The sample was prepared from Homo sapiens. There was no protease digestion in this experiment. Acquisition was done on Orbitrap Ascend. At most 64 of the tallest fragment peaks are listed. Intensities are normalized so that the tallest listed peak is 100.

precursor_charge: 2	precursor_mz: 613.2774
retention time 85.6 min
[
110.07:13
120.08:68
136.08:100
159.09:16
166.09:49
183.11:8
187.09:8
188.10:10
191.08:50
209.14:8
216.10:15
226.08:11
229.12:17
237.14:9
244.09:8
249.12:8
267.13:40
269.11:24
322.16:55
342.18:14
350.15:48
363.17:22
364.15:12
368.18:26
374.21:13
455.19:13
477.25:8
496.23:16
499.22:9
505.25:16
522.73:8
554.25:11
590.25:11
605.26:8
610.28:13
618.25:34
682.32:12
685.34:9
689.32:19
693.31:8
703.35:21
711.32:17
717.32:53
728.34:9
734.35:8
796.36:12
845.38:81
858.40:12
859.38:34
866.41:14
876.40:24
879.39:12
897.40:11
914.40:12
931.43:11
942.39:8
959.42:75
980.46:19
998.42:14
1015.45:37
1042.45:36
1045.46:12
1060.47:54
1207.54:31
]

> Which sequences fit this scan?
{"YWMHVQNTF": 0.99}

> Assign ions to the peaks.
166.09 = y1 +F, 267.13 = y2 +T, 876.40 = y7, 350.15 = b2 +YW, 618.25 = b4 +MH, 717.32 = b5 +V, 845.38 = b6 +Q, 959.42 = b7 +N, 1060.47 = b8 +T, 249.12 = y2-H2O, 363.17 = y3-H2O, 364.15 = y3-NH3, 728.34 = y6-NH3, 858.40 = y7-H2O, 859.38 = y7-NH3, 1045.46 = y8-NH3, 942.39 = b7-NH3, 1042.45 = b8-H2O, 322.16 = a2, 590.25 = a4, 689.32 = a5, 931.43 = a7, 188.10 = internal-NT-CO, 209.14 = internal-HV-CO, 216.10 = internal-NT, 237.14 = internal-HV, 269.11 = internal-MH, 368.18 = internal-MHV, 455.19 = internal-WMH, 496.23 = internal-MHVQ, 554.25 = internal-WMHV, 110.07 = imm. H, 120.08 = imm. F, 136.08 = imm. Y, 159.09 = imm. W

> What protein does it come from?
Kelch-like protein 24 (KLHL24, Q6TFL4), residues 523 to 531.

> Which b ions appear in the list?
b2, b4, b5, b6, b7 and b8.